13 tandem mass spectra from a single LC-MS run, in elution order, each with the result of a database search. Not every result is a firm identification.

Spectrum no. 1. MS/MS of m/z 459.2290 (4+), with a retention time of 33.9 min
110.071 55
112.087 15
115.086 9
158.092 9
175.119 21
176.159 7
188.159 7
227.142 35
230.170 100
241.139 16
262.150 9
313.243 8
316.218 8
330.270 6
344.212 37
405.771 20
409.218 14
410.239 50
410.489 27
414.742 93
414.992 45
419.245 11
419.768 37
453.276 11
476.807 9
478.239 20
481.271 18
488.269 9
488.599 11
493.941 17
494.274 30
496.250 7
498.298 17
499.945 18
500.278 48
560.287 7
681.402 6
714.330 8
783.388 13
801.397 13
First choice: (+229.16)-NHK(+229.16)PS(+79.97)RS(+79.97)FSR, probability 98%
Fragment matches: Imm-H at 110.07; Imm-R-NH3 at 112.09; y1-NH3 at 158.09; y1 at 175.12; intact tag at 230.17; b2 2+ at 241.14; y2 at 262.15; a1 at 316.22; b1 at 344.21; y3 at 409.22; b3 2+ at 419.77; a2 at 453.28; y4-H3PO4 at 478.24; b2 at 481.27

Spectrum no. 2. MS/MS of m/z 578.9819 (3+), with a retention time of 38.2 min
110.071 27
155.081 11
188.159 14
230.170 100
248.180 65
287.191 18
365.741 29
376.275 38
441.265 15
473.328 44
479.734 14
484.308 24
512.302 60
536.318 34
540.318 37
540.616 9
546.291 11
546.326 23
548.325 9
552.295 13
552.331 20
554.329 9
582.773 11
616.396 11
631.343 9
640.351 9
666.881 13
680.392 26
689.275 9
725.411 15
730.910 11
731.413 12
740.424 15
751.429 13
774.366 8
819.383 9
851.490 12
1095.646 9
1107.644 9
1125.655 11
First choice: (+229.16)-GPGAPAASS(+79.97)PTRK(+229.16), probability 80%; or (+229.16)-GPGAPAAS(+79.97)SPTRK(+229.16), probability 20%
Localization is not certain.
Fragment matches (best match): intact tag at 230.17; b1 at 287.19; y4 2+ at 365.74; y1 at 376.28; b3 at 441.27; a4 at 484.31; b4 at 512.30; prec-H3PO4 3+ at 546.33; y3-NH3 at 616.40; b12-H3PO4 2+ at 631.34; b6 at 680.39; b7 at 751.43; y9-H3PO4 at 1125.66

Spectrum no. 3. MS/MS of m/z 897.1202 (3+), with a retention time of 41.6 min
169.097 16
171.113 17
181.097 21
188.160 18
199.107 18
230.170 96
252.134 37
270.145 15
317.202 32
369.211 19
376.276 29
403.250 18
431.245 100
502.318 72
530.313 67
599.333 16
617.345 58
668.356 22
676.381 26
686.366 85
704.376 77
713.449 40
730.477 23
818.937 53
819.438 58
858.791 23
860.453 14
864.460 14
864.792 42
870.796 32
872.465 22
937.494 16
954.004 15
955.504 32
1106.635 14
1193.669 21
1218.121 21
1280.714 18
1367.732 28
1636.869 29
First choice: (+229.16)-SNVSSPAT(+79.97)PTASSSSSTTPTRK(+229.16), probability 99%
Fragment matches: int(PA) at 169.10; int(PT-CO) at 171.11; int(PT-H2O) at 181.10; int(PT) at 199.11; intact tag at 230.17; int(PTA-H2O) at 252.13; int(PTA) at 270.15; b1 at 317.20; y1 at 376.28; a2 at 403.25; b2 at 431.25; a3 at 502.32; b3 at 530.31; b4-H2O at 599.33; b4 at 617.35; a5 at 676.38; b5-H2O at 686.37; b5 at 704.38; y4-NH3 at 713.45; y4 at 730.48; y14 2+ at 818.94; y14 2+ 13C at 819.44; y15-H3PO4 2+ at 860.45; prec-H3PO4 3+ at 864.46; prec-H3PO4 3+ 13C at 864.79; b7 at 872.47; b8-H3PO4 at 955.50; y8 at 1106.64; y9 at 1193.67; y11 at 1367.73; y14 at 1636.87

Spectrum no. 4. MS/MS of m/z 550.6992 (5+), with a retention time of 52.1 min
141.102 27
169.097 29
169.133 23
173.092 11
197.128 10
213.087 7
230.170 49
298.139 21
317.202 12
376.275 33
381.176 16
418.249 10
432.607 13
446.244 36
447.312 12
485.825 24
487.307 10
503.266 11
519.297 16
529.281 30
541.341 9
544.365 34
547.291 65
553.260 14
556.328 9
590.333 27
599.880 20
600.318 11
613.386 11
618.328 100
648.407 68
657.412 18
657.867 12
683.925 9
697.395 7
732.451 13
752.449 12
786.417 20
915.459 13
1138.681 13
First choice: (+229.16)-SETAPAETATPAPVEK(+229.16)S(+79.97)PAK(+229.16), probability 99%
Fragment matches: int(AP-CO) at 141.10; int(AP) at 169.10; int(PV-CO) at 169.13; int(TA) at 173.09; int(PV) at 197.13; intact tag at 230.17; int(PAE) at 298.14; b1 at 317.20; y1 at 376.28; a2 at 418.25; b2 at 446.24; y2 at 447.31; y5-H3PO4 2+ at 485.83; int(EK(+229.16)) at 487.31; a3 at 519.30; b3-H2O at 529.28; y3 at 544.37; b3 at 547.29; y6-H2O 2+ at 590.33; y7-H3PO4 2+ at 599.88; b4-H2O at 600.32; y4-H3PO4 at 613.39; b4 at 618.33; y8-H3PO4 2+ at 648.41; y9-H3PO4 2+ at 683.93; y8 2+ at 697.40; y10-H3PO4 2+ at 732.45; b6 at 786.42; b7 at 915.46

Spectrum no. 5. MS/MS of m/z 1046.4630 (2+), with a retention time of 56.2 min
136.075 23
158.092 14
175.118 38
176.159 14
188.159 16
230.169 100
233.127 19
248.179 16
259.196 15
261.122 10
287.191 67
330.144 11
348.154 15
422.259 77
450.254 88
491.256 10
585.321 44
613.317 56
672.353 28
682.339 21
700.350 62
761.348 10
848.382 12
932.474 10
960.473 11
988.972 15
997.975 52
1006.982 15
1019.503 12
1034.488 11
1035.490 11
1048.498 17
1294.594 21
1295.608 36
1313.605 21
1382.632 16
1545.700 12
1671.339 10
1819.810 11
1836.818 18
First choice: (+229.16)-GYYSPYSVSGSGS(+79.97)TAGSR, probability 50%; or (+229.16)-GYYSPYSVSGS(+79.97)GSTAGSR, probability 35%; or (+229.16)-GYYSPYSVS(+79.97)GSGSTAGSR, probability 10%
Localization is not certain.
Fragment matches (best match): Imm-Y at 136.08; y1-NH3 at 158.09; y1 at 175.12; intact tag at 230.17; int(PY-CO) at 233.13; a1 at 259.20; int(PY) at 261.12; b1 at 287.19; int(YSP-H2O) at 330.14; int(YSP) at 348.15; a2 at 422.26; b2 at 450.25; y5 at 491.26; a3 at 585.32; b3 at 613.32; a4 at 672.35; b4-H2O at 682.34; b4 at 700.35; y9-H3PO4 at 761.35; y10-H3PO4 at 848.38; a6 at 932.47; b6 at 960.47; y12-H3PO4 at 1034.49; y12-H3PO4 13C at 1035.49; y14-H3PO4 at 1294.59

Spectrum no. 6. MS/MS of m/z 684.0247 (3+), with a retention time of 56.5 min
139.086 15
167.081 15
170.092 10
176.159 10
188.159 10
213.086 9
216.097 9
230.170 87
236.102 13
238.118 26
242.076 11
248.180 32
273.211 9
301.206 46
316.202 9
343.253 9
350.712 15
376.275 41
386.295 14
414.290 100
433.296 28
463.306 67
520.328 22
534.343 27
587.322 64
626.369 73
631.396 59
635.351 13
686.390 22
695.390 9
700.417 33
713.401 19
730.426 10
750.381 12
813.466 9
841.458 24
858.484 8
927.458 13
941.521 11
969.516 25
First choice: (+229.16)-ALPDSQQVPSS(+79.97)PASK(+229.16), probability 95%
Fragment matches: int(PD) at 213.09; int(SQ) at 216.10; intact tag at 230.17; a1 at 273.21; b1 at 301.21; y4 2+ at 316.20; y5-H3PO4 2+ at 350.71; y1 at 376.28; a2 at 386.30; b2 at 414.29; y2 at 463.31; y3 at 534.34; b4 at 626.37; y4 at 631.40; b5-H2O at 695.39; y5-H3PO4 at 700.42; b5 at 713.40; a6 at 813.47; b6 at 841.46; a7 at 941.52; b7 at 969.52

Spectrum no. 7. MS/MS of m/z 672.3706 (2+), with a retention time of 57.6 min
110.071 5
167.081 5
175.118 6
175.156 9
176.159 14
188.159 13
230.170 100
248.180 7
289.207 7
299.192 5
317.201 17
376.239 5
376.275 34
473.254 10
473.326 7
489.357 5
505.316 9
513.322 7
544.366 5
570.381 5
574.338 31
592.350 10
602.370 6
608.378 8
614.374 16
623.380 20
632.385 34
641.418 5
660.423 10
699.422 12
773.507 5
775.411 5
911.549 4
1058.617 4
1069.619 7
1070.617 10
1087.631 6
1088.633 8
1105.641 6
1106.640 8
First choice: (+229.16)-SSS(+79.97)LGNLK(+229.16), probability 55%; or (+229.16)-SS(+79.97)SLGNLK(+229.16), probability 40%; or (+229.16)-S(+79.97)SSLGNLK(+229.16), probability 5%
Localization is not certain.
Fragment matches (best match): intact tag at 230.17; a1 at 289.21; b1 at 317.20; a2 at 376.24; y1 at 376.28; b3-H3PO4 at 473.25; y2 at 489.36; prec-H3PO4 2+ at 623.38; y4 at 660.42; y5 at 773.51

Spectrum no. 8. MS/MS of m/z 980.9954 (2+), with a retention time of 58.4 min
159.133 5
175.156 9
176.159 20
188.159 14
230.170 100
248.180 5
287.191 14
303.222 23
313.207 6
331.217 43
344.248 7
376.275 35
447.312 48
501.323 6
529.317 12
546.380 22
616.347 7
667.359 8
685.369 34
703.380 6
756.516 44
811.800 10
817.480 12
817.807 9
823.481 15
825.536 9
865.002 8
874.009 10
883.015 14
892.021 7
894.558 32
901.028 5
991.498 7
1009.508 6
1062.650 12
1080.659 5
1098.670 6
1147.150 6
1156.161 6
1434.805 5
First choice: (+229.16)-TPTSS(+79.97)PASS(+79.97)PLVAK(+229.16), probability 80%; or (+229.16)-TPTSSPAS(+79.97)S(+79.97)PLVAK(+229.16), probability 15%
Localization is not certain.
Fragment matches (best match): intact tag at 230.17; a1 at 303.22; b1 at 331.22; y1 at 376.28; y2 at 447.31; a3 at 501.32; b3 at 529.32; y3 at 546.38; b4 at 616.35; b5-H3PO4 at 685.37; y5 at 756.52; y6-H3PO4 at 825.54; y9-H3PO4 at 1080.66

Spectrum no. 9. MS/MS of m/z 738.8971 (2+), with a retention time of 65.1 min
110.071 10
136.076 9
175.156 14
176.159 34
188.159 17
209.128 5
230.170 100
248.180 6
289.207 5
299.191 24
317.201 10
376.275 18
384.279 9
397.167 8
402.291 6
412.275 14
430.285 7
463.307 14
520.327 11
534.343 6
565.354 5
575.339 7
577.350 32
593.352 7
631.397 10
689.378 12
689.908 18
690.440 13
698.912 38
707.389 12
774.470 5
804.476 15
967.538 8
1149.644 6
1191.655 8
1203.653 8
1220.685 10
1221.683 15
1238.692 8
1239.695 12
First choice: (+229.16)-S(+79.97)LYNLGGSK(+229.16), probability 99%
Fragment matches: Imm-Y at 136.08; intact tag at 230.17; y1 at 376.28; b1 at 397.17; b2-H3PO4 at 412.28; y2 at 463.31; y3 at 520.33; b3-H3PO4 at 575.34; y4 at 577.35; b4-H3PO4 at 689.38; prec-H3PO4 2+ at 689.91; y5 at 690.44; y6 at 804.48; y7 at 967.54

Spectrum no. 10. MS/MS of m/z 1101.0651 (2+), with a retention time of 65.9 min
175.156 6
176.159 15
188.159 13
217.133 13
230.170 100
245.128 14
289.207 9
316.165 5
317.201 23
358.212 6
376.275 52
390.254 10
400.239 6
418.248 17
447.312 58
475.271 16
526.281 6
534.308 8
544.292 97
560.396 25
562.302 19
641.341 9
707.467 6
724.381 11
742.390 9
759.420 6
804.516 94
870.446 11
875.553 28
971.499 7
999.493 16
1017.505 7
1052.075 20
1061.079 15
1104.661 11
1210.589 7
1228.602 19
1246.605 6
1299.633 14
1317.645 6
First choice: (+229.16)-STGSPT(+79.97)QETQAPFIAK(+229.16), probability 75%; or (+229.16)-STGS(+79.97)PTQETQAPFIAK(+229.16), probability 15%
Localization is not certain.
Fragment matches (best match): int(PF-CO) at 217.13; intact tag at 230.17; int(PF) at 245.13; a1 at 289.21; int(APF) at 316.17; b1 at 317.20; int(PFI) at 358.21; y1 at 376.28; a2 at 390.25; b2-H2O at 400.24; b2 at 418.25; y2 at 447.31; b3 at 475.27; a4 at 534.31; b4-H2O at 544.29; y3 at 560.40; b4 at 562.30; b5-H2O at 641.34; y4 at 707.47; b6-H3PO4 at 742.39; y5 at 804.52; b7-H3PO4 at 870.45; y6 at 875.55; b8-H3PO4 at 999.49; prec-H3PO4 2+ at 1052.08; y8 at 1104.66; b10-H3PO4 at 1228.60; b11-H3PO4 at 1299.63

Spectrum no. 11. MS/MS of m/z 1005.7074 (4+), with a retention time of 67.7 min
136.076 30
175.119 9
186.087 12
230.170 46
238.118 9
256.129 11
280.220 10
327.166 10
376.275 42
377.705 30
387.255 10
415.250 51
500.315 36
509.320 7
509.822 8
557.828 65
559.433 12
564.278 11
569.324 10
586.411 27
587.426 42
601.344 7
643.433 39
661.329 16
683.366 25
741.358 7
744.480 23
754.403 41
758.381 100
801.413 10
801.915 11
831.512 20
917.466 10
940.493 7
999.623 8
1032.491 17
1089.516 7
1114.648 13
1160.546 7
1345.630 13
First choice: (+229.16)-GQPGNAYDGAGQPSAAYLSM(+15.99)SQGAVANANST(+79.97)PPPYER, probability 50%; or (+229.16)-GQPGNAYDGAGQPSAAYLSM(+15.99)SQGAVANANS(+79.97)TPPPYER, probability 25%
Localization is not certain.
Fragment matches (best match): Imm-Y at 136.08; y1 at 175.12; int(NA) at 186.09; intact tag at 230.17; int(PSA-H2O) at 238.12; int(PSA) at 256.13; int(PSAA) at 327.17; a2 at 387.26; b2 at 415.25; y4 at 564.28; b4 at 569.32; y5 at 661.33; b5 at 683.37; y6-NH3 at 741.36; b6 at 754.40; y6 at 758.38; b7 at 917.47; b8 at 1032.49; b9 at 1089.52; b10 at 1160.55; b12 at 1345.63

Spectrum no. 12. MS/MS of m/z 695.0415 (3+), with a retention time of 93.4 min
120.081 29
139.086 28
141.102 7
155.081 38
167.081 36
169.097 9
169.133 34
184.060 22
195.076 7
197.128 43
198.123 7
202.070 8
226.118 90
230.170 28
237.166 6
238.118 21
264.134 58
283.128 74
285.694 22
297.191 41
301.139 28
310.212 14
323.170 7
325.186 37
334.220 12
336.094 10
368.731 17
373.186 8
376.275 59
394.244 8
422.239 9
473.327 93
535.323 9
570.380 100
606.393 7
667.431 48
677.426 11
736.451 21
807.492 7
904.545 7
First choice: (+229.16)-LSMEDSK(+229.16)S(+79.97)PPPK(+229.16), probability 80%; or (+229.16)-LS(+79.97)MEDSK(+229.16)SPPPK(+229.16), probability 5%; or (+229.16)-LSMEDS(+79.97)K(+229.16)SPPPK(+229.16), probability 5%
Localization is not certain.
Fragment matches (best match): intact tag at 230.17; y2 2+ at 237.17; y3 2+ at 285.69; y4 2+ at 334.22; y5-H3PO4 2+ at 368.73; y1 at 376.28; y2 at 473.33; y3 at 570.38; y4 at 667.43; y5-H3PO4 at 736.45

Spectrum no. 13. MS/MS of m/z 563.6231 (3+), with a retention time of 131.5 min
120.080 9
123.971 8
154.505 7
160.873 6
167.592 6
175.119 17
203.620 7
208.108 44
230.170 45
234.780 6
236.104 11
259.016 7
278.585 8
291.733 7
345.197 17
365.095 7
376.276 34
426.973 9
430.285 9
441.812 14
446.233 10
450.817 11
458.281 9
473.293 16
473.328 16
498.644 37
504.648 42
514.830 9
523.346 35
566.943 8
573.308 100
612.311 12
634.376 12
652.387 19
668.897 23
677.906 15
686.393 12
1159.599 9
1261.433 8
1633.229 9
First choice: (+229.16)-DIDISS(+79.97)PEFK(+229.16), probability 85%; or (+229.16)-DIDIS(+79.97)SPEFK(+229.16), probability 15%
Localization is not certain.
Fragment matches (best match): Imm-F at 120.08; intact tag at 230.17; b1 at 345.20; y1 at 376.28; a2 at 430.29; b2 at 458.28; y2 at 523.35; b3 at 573.31; y3-H2O at 634.38; y3 at 652.39; b4 at 686.39

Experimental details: The sample was prepared from Homo sapiens. Enzyme used for proteolysis: trypsin. The instrument used was Q Exactive.